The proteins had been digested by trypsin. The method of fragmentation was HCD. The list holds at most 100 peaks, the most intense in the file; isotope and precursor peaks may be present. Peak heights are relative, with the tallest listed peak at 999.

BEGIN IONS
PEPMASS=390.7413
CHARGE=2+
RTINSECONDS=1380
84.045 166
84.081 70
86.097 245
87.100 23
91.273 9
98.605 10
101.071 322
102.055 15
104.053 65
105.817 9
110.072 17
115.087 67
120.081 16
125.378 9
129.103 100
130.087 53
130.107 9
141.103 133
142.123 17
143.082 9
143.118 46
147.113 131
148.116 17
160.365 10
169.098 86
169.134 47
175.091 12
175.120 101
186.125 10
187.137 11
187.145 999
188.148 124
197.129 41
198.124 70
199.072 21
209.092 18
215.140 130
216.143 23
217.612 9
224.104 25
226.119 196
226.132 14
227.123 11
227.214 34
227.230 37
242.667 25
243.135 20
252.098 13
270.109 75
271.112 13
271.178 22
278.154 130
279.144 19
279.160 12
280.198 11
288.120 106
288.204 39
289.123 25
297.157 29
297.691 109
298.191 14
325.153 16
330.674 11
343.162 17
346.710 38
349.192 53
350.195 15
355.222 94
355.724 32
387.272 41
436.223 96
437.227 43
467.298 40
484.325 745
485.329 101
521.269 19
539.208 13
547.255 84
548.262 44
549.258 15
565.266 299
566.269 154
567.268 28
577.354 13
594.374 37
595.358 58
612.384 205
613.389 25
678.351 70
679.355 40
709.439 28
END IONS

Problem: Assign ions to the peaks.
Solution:
175.120  y1 +R
288.204  y2 +I
387.272  y3 +V
484.325  y4 +P
242.667  y4++
612.384  y5 +Q
709.439  y6 +P
355.222  y6++
169.098  b2 +AP
297.157  b3 +Q
271.178  y2-NH3
467.298  y4-NH3
595.358  y5-NH3
346.710  y6-NH3++
279.144  b3-H2O
141.103  a2
84.045  Imm-Q-NH3
86.097  Imm-L/I
101.071  Imm-Q
87.100  Imm-L/I isotope
355.724  y6++ isotope
485.329  y4 isotope
613.389  y5 isotope

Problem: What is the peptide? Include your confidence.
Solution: APQPVIR (0.99)
Looks chimeric with: TLESAMK/2 at m/z 390.20, with y1 147.113, b2 215.140, y2 278.154, y3 349.192, y4 436.223, y5 565.266, y6 678.351